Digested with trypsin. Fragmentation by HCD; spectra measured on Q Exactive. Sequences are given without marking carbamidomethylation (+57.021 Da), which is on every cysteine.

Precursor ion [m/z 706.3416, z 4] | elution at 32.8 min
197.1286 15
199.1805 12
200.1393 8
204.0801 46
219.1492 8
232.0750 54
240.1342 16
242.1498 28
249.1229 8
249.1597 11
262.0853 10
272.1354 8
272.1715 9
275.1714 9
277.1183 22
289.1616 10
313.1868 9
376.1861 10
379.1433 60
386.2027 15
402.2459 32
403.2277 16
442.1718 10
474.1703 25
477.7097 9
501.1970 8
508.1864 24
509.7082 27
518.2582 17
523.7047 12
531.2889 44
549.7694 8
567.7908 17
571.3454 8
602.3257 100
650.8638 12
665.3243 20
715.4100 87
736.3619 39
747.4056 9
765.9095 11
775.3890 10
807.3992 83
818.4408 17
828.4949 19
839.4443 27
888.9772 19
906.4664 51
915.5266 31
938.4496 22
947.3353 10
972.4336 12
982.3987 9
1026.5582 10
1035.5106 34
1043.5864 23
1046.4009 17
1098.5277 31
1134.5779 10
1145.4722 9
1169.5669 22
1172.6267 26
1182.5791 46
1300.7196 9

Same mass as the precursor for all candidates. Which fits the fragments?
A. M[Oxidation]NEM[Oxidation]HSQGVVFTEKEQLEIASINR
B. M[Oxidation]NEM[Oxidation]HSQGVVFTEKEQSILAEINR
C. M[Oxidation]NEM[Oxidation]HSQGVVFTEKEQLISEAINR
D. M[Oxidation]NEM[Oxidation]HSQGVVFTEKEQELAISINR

B. Match counts for b and y ions: 16 for A, 20 for B, 17 for C and 16 for D.

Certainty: 0.99
Fragment assignments: 262.09 -> b2, 272.14 -> y2-NH3, 289.16 -> y2, 386.20 -> int KEQ, 402.25 -> y3, 474.17 -> b8(2+), 523.70 -> b9(2+), 531.29 -> y4, 602.33 -> y5, 650.86 -> y11(2+), 715.41 -> y6, 765.91 -> y13(2+), 828.49 -> y7, 839.44 -> y14(2+), 888.98 -> y15(2+), 915.53 -> y8, 947.34 -> b8, 982.40 -> b9-CH4SO, 1026.56 -> y9-NH3, 1043.59 -> y9, 1046.40 -> b9, 1134.58 -> y20-NH3(2+), 1145.47 -> b10, 1172.63 -> y10, 1300.72 -> y11
Likely interfering peptide: CAFEVAAFDQGAK, charge 2, m/z 707.33; its peaks: 232.08 -> b2, 275.17 -> y3, 379.14 -> b3, 403.23 -> y4, 508.19 -> b4, 518.26 -> y5, 665.32 -> y6, 736.36 -> y7, 807.40 -> y8, 906.47 -> y9, 1035.51 -> y10, 1182.58 -> y11